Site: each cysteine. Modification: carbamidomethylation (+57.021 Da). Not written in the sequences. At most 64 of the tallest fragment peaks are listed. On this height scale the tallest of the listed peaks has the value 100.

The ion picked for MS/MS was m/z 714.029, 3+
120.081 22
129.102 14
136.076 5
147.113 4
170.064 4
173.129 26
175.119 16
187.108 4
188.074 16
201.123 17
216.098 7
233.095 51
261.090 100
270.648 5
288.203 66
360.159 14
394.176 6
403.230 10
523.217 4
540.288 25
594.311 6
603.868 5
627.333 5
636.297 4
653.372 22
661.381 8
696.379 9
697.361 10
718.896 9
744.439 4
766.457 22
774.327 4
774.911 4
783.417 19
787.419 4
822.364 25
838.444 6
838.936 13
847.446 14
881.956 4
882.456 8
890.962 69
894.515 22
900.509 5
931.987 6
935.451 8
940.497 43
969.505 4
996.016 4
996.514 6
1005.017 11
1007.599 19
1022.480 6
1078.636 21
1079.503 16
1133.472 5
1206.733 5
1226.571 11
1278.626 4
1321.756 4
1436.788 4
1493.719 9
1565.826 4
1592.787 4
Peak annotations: 175.119 is y1 | 288.203 is y2 | 403.230 is y3 | 540.288 is y4 | 270.648 is y4 2+ | 653.372 is y5 | 766.457 is y6 | 894.515 is y7 | 1007.599 is y8 | 1078.636 is y9 | 1206.733 is y10 | 603.868 is y10 2+ | 1321.756 is y11 | 661.381 is y11 2+ | 1436.788 is y12 | 718.896 is y12 2+ | 1565.826 is y13 | 783.417 is y13 2+ | 847.446 is y14 2+ | 890.962 is y15 2+ | 594.311 is y15 3+ | 940.497 is y16 2+ | 627.333 is y16 3+ | 1005.017 is y17 2+ | 261.090 is b2 | 360.159 is b3 | 1133.472 is b10 | 774.911 is y13-NH3 2+ | 838.444 is y14-H2O 2+ | 838.936 is y14-NH3 2+ | 881.956 is y15-H2O 2+ | 882.456 is y15-NH3 2+ | 931.987 is y16-NH3 2+ | 996.016 is y17-H2O 2+ | 996.514 is y17-NH3 2+ | 233.095 is a2 | 187.108 is int(VS) | 216.098 is int(SQ)
Proposed peptide: MEVSQEDDKALQLLHDIR
Conf.: 99%
Could also be: none
Modifications: none | Formula: C90H150N26O32S | Monoisotopic mass: 2139.0630 Da | Share of listed intensity explained: 73% | Cleavages seen: 17 of 17 | Protein match: Citron Rho-interacting kinase (CIT, O14578) | Protein's organism: Homo sapiens
Further peaks fit a co-eluting peptide: SLFGSIGEIESCK/2 at m/z 713.85, with 147.113 is y1 | 201.123 is b2 | 394.176 is y3 | 523.217 is y4 | 822.364 is y7 | 935.451 is y8 | 1022.480 is y9 | 1079.503 is y10 | 1226.571 is y11

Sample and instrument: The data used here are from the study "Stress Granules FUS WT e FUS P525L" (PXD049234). Organism: Homo sapiens. Experimental condition: material: stress granule immunoprecipitate; genotype: FUS wild type; treatment: anti-GFP pull-down (GFP-G3BP1); stress: sodium arsenite 0.5 mM. Cleaved with trypsin. How were the spectra acquired? On Orbitrap Exploris 480, using HCD.